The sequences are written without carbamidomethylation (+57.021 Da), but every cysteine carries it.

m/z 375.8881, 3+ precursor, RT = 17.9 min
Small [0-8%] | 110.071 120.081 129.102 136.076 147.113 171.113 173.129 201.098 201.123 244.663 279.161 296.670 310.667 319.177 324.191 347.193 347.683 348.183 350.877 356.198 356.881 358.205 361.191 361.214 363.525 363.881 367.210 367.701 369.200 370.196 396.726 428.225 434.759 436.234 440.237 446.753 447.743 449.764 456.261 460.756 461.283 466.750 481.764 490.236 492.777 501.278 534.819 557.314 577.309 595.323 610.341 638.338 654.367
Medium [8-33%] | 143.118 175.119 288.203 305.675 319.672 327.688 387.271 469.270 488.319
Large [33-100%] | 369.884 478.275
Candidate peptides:
1. GLSRSHTVLR (confidence 99%)
Mass error: +0.9 ppm | Intensity explained: 67% | Backbone bonds with an ion: 8 of 9 | Neutral mass: 1124.642 Da
Fragment matches: p-H2O+++ 369.88 | y8++ 478.28 | a2 143.12 | y8-H2O++ 469.27 | y4 488.32 | y3 387.27 | y1 175.12 | y2 288.20 | b6++ 319.67 | b7++ 370.20 | b6 638.34 | y9+++ 356.88 | b2 171.11 | b7-H2O++ 361.19 | internal LS-CO 173.13 | immonium H 110.07 | y7++ 434.76 | internal LS 201.12 | y4++ 244.66 | y9++ 534.82 | b5 501.28 | b6-H2O++ 310.67 | a6 610.34

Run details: The sample: run type: standard. Fragmented using HCD. No biological sample was used; the peptides were synthesised.